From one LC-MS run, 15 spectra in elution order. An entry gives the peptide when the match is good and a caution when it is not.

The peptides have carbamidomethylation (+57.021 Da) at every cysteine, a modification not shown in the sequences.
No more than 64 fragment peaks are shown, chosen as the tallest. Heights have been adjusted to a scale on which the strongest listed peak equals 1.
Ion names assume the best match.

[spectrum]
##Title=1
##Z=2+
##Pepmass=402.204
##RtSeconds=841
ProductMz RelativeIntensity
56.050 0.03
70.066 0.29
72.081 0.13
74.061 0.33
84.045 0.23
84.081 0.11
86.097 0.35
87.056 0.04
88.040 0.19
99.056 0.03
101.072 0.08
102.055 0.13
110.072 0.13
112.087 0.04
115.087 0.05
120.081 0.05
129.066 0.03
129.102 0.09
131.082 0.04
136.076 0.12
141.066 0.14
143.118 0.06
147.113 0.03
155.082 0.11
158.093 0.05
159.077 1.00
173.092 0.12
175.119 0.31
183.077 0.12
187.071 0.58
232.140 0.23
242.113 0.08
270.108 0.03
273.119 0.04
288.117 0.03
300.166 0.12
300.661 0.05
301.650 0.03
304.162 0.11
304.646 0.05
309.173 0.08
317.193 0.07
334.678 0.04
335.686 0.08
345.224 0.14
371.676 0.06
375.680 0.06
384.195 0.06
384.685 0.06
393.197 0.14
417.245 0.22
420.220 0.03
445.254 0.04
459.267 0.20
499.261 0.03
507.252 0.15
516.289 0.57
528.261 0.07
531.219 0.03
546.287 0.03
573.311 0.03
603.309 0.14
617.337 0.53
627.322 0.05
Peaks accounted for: {"175.119": "y1 +R", "232.140": "y2 +G", "345.224": "y3 +I", "459.267": "y4 +N", "516.289": "y5 +G", "617.337": "y6 +T", "309.173": "y6^2+", "187.071": "b2 +DA", "288.117": "b3 +T", "158.093": "y1-NH3", "499.261": "y5-NH3", "300.166": "y6-H2O^2+", "300.661": "y6-NH3^2+", "335.686": "y7-H2O^2+", "270.108": "b3-H2O", "88.040": "a1", "159.077": "a2", "393.197": "precursor-H2O^2+", "155.082": "int AT-H2O", "173.092": "int AT", "273.119": "int TGN", "74.061": "imm T", "86.097": "imm L/I", "87.056": "imm N", "112.087": "imm R-NH3"}
Best hit: DATGNIGR
Assignment confidence: 0.95
Also possible: nothing close
Modified residues: none
Molecular formula: C31H54N12O13
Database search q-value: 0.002

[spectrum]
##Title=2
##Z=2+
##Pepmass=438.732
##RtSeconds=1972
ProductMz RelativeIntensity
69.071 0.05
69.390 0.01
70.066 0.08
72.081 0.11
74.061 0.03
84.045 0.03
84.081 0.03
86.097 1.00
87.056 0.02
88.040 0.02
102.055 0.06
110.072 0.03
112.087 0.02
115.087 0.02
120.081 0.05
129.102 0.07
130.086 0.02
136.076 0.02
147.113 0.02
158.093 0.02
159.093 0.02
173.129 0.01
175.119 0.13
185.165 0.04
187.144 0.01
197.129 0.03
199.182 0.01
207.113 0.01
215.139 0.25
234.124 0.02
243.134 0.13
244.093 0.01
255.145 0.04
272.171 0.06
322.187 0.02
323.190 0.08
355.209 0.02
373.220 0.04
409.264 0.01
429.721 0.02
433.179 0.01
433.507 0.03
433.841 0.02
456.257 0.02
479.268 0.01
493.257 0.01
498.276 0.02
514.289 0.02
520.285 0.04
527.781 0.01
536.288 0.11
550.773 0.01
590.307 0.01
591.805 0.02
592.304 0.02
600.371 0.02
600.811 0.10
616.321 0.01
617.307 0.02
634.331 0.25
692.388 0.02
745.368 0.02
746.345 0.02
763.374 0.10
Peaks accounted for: nothing assigned
Best hit: none found

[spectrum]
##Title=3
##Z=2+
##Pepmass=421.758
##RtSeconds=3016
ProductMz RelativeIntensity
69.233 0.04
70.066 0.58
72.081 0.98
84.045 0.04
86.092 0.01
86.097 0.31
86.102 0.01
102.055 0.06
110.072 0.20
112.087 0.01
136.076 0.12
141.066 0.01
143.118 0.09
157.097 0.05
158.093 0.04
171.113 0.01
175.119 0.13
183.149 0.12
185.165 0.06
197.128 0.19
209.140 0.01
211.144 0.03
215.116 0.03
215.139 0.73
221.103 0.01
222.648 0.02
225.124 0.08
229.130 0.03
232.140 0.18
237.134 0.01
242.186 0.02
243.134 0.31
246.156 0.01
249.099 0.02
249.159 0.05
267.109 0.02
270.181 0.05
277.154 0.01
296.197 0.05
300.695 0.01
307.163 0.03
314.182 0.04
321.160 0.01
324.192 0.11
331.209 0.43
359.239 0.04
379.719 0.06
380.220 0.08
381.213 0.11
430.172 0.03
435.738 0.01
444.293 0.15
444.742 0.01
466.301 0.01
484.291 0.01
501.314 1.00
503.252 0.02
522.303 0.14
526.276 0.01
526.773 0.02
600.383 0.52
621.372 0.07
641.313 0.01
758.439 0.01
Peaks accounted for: {"175.119": "y1 +R", "232.140": "y2 +G", "331.209": "y3 +V", "444.293": "y4 +I", "222.648": "y4^2+", "501.314": "y5 +G", "600.383": "y6 +V", "300.695": "y6^2+", "243.134": "b2 +EL", "158.093": "y1-NH3", "215.116": "y2-NH3", "314.182": "y3-NH3", "484.291": "y5-NH3", "225.124": "b2-H2O", "324.192": "b3-H2O", "381.213": "b4-H2O", "102.055": "a1", "215.139": "a2", "143.118": "int GI-CO", "157.097": "int VG", "171.113": "int GI", "270.181": "int LVG", "72.081": "imm V", "84.045": "imm E-H2O", "86.097": "imm L/I", "112.087": "imm R-NH3"}
Best hit: ELVGIVGR
Assignment confidence: 0.98
Also possible: nothing close
Modified residues: none
Molecular formula: C37H67N11O11
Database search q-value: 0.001
Likely co-fragmented peptide: PLYEHVYLAR [z=3] - b2 211.144, y2 246.156, y3 359.239, b4 503.252, y4 522.303, y5 621.372

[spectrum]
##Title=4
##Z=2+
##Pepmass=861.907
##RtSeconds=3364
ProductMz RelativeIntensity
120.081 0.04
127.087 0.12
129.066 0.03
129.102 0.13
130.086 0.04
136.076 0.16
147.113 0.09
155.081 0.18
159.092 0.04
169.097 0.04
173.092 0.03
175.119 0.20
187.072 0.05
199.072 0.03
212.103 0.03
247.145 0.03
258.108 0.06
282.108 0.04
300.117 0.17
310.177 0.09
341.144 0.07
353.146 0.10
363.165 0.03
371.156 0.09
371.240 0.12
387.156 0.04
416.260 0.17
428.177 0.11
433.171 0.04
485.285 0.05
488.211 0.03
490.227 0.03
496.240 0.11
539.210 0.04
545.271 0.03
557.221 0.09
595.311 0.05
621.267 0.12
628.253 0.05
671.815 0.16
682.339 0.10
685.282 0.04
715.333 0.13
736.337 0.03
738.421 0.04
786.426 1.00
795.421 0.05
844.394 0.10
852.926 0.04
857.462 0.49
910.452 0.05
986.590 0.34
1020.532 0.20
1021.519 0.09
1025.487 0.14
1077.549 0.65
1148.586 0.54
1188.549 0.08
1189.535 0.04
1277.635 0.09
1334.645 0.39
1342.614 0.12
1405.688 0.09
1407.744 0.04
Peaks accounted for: nothing assigned
Best hit: unknown

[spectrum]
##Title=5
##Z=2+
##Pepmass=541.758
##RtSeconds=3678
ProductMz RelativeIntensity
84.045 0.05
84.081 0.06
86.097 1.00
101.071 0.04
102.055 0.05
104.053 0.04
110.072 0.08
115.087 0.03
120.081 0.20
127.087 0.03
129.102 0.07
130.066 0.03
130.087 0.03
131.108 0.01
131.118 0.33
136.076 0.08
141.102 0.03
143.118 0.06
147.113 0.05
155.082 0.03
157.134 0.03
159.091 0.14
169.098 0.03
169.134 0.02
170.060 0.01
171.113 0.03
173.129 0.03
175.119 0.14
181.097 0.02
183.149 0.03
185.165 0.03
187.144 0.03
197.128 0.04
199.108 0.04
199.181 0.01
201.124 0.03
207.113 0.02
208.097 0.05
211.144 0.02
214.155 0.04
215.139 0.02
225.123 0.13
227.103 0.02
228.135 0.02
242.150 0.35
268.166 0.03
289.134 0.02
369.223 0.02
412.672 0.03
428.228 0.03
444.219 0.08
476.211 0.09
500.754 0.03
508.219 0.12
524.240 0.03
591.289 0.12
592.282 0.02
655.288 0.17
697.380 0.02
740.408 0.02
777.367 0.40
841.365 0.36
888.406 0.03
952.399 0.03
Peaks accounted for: nothing assigned
Best hit: no confident match

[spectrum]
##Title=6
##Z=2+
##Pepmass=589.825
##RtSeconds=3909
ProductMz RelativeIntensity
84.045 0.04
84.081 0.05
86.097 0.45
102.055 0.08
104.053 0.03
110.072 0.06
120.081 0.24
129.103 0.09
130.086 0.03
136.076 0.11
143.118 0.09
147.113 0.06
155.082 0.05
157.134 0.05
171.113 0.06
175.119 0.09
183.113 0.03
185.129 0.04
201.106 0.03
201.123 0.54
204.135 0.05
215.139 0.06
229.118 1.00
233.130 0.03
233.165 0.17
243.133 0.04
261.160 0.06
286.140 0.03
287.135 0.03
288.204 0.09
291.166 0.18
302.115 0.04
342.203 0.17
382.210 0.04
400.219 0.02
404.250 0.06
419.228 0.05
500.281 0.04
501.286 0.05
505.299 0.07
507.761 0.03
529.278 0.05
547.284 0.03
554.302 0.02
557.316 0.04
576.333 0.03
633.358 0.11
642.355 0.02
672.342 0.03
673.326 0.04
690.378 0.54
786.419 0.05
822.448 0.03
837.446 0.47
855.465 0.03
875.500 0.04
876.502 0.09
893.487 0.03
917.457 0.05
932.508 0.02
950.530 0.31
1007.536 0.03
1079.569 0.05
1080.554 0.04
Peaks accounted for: nothing assigned
Best hit: none found

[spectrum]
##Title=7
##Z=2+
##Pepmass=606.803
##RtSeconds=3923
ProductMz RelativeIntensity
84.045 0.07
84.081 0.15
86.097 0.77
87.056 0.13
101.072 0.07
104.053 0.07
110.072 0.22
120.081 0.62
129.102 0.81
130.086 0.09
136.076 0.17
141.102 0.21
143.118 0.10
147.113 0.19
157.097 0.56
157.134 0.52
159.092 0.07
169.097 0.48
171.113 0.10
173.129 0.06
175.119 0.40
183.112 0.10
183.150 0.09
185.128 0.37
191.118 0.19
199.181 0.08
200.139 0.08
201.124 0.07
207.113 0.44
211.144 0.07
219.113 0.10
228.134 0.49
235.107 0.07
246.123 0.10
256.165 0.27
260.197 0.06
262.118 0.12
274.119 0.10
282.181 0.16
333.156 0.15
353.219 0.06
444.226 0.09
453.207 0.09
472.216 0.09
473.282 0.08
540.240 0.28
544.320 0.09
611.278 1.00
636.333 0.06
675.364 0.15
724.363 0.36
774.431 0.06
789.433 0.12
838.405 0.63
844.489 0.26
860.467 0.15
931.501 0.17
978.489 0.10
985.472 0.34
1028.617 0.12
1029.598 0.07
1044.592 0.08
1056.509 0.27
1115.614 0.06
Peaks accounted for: {"175.119": "y1 +R", "453.207": "y3 +YD", "540.240": "y4 +S", "611.278": "y5 +A", "171.113": "b2 +GI", "143.118": "a2", "333.156": "int AFN", "86.097": "imm L/I", "87.056": "imm N", "120.081": "imm F", "136.076": "imm Y"}
Best hit: GIAFNVASYDR
Assignment confidence: 0.60
Also possible: something unlisted (prob. 0.40)

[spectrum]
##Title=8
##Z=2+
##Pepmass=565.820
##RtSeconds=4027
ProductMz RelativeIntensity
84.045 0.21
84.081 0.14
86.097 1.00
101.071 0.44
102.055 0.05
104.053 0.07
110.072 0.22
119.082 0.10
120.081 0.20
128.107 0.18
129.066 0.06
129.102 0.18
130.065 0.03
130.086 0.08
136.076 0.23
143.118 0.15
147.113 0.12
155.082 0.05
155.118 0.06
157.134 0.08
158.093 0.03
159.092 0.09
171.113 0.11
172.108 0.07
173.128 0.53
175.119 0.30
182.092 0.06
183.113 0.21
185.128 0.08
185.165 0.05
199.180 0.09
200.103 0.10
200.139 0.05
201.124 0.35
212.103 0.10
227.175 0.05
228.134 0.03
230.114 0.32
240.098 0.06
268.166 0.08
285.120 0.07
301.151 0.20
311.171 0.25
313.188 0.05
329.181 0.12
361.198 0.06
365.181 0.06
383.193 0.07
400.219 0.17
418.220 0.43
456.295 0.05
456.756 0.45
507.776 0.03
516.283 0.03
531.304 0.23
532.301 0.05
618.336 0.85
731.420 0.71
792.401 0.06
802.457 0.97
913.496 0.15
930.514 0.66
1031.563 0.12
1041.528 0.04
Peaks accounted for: nothing assigned
Best hit: unassigned

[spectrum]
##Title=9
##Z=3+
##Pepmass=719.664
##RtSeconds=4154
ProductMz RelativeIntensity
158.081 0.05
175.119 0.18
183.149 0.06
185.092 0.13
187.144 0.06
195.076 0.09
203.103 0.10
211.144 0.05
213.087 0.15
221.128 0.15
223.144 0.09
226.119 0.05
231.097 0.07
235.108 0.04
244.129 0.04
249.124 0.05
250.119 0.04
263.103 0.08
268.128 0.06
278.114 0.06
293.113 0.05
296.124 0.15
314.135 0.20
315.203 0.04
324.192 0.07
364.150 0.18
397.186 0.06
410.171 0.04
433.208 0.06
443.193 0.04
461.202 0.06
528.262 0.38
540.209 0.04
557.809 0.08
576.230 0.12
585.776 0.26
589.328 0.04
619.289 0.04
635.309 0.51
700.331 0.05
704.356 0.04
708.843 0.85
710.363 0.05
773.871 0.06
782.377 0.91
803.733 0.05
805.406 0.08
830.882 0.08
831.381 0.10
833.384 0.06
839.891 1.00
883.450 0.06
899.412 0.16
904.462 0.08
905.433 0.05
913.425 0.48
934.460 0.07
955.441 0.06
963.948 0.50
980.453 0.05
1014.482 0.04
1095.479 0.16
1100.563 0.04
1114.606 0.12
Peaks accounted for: nothing assigned
Best hit: unassigned

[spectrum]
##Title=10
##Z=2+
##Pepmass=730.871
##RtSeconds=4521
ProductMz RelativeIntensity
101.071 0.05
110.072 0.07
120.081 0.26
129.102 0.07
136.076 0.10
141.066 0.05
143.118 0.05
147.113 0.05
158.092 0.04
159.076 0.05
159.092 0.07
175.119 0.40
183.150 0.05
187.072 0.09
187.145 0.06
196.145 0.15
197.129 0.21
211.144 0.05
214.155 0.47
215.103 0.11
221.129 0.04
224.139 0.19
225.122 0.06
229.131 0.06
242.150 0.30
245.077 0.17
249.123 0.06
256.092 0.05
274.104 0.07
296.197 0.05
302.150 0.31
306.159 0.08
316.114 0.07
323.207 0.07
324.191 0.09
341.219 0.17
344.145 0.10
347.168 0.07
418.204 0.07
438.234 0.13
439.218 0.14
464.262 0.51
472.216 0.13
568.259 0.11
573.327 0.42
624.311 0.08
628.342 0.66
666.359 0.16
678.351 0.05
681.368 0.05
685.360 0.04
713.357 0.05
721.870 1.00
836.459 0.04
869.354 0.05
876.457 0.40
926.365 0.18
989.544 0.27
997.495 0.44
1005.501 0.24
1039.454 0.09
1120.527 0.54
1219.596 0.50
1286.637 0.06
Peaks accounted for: nothing assigned
Best hit: no reliable match

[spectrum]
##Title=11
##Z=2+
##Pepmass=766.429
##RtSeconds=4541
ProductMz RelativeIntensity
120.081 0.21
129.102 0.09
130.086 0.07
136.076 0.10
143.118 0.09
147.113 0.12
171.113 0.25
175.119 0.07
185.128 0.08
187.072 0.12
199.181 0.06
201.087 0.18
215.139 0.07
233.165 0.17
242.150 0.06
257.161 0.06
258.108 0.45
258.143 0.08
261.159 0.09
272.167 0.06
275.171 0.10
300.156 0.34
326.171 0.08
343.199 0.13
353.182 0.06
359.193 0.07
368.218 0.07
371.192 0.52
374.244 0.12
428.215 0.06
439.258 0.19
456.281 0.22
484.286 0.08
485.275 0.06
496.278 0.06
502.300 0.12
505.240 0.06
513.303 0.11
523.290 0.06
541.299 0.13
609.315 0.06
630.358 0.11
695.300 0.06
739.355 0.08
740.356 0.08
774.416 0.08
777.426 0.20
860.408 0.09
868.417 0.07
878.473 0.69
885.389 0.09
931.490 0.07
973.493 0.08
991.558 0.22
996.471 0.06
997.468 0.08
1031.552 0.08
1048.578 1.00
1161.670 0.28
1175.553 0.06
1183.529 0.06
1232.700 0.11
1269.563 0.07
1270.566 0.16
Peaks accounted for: nothing assigned
Best hit: unidentified

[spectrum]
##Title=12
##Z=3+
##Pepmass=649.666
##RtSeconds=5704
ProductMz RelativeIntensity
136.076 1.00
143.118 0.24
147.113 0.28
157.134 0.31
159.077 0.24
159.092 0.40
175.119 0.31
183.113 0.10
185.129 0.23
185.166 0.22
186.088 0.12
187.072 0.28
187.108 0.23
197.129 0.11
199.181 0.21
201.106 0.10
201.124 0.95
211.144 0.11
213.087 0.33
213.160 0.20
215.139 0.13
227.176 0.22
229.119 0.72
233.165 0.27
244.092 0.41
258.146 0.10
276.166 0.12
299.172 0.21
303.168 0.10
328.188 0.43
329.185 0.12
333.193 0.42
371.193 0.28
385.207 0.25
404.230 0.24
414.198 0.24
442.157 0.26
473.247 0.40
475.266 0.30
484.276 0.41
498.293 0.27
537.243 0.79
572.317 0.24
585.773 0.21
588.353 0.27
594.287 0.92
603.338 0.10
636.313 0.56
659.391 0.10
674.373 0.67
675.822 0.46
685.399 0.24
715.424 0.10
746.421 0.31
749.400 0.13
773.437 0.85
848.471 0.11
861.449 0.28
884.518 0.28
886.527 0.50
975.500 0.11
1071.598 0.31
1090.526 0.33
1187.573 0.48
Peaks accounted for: {"147.113": "y1 +K", "333.193": "y2 +W", "404.230": "y3 +A", "475.266": "y4 +A", "861.449": "y8", "975.500": "y9 +N", "1090.526": "y10 +D", "1187.573": "y11 +P", "594.287": "y11^2+", "675.822": "y12^2+ +Y", "229.119": "b2 +LD", "498.293": "b5 +IVG", "585.773": "y11-NH3^2+", "201.124": "a2", "159.077": "int SA", "185.166": "int IV-CO", "213.087": "int PD", "213.160": "int IV", "244.092": "int NE", "258.146": "int SAV", "328.188": "int DIV", "329.185": "int SAVA", "385.207": "int DIVG", "136.076": "imm Y", "159.092": "imm W"}
Best hit: LDIVGVYPDNESAVAAWK
Assignment confidence: 0.95
Also possible: nothing close
Modified residues: none
Molecular formula: C89H135N21O28
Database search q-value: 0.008

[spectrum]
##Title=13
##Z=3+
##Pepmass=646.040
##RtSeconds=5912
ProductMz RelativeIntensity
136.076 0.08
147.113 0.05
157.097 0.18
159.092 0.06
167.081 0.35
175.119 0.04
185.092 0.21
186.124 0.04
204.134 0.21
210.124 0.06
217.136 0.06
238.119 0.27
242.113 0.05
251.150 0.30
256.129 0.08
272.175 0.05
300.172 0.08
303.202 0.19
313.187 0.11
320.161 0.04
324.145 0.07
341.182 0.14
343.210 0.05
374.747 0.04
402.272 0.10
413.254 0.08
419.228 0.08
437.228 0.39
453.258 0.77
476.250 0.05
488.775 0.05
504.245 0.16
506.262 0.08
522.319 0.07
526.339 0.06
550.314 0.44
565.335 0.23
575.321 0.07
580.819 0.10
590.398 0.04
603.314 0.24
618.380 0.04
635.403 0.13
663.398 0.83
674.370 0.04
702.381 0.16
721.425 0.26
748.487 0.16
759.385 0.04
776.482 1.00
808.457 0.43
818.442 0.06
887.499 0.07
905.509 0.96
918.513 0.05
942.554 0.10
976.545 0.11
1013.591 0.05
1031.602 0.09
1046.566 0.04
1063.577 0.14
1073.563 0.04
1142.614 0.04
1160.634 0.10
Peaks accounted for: nothing assigned
Best hit: not identified

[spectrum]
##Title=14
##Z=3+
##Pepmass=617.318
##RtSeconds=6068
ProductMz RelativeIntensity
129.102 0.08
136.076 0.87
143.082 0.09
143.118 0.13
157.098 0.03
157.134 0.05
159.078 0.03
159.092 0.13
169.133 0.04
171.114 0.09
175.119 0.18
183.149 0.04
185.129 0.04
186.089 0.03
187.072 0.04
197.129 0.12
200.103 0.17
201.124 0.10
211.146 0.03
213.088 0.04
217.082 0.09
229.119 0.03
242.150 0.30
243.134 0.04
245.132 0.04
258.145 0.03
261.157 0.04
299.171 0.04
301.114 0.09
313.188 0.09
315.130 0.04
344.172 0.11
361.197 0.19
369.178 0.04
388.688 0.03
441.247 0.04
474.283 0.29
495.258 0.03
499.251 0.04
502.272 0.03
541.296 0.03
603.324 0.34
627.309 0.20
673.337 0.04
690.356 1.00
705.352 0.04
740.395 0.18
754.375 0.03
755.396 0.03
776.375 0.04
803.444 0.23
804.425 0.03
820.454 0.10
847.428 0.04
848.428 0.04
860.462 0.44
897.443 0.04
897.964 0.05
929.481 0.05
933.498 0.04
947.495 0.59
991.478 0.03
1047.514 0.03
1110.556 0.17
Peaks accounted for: nothing assigned
Best hit: unknown

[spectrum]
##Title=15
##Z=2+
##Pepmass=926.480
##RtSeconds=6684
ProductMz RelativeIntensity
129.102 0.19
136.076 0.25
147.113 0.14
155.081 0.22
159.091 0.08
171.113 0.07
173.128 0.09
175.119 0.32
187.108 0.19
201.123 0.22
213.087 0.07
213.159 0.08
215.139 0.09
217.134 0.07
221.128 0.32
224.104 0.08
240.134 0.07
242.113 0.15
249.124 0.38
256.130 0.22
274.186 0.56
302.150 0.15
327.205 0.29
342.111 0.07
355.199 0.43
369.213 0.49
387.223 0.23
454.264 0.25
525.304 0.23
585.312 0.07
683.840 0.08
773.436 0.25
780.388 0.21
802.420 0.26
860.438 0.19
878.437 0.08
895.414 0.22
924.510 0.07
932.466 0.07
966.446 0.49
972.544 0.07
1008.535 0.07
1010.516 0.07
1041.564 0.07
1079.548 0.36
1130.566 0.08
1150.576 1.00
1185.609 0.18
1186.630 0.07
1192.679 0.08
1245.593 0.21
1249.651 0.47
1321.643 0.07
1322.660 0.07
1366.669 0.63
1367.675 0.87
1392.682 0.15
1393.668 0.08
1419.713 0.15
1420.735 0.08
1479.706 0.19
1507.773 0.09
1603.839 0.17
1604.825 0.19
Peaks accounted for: {"175.119": "y1 +R", "274.186": "y2 +V", "780.388": "y6", "895.414": "y7 +D", "966.446": "y8 +A", "1079.548": "y9 +L", "1150.576": "y10 +A", "1249.651": "y11 +V", "1603.839": "y15", "802.420": "y15^2+", "249.124": "b2 +TF", "585.312": "b6-H2O", "221.128": "a2", "224.104": "int PSG-H2O", "242.113": "int PSG", "355.199": "int PSGL", "454.264": "int PSGLV", "525.304": "int PSGLVA", "136.076": "imm Y"}
Best hit: TFPSGLVALADYDLDVR
Assignment confidence: 0.98
Also possible: nothing close
Modified residues: none
Molecular formula: C84H130N20O27
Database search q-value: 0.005

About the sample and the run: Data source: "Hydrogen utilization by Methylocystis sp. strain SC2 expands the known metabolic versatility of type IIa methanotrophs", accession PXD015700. Source species: Methylocystis hydrogenophila. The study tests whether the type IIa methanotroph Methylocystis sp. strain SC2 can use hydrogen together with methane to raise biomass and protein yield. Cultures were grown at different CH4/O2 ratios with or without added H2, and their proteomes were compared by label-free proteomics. Enzyme used for proteolysis: trypsin. These spectra were measured on Q Exactive.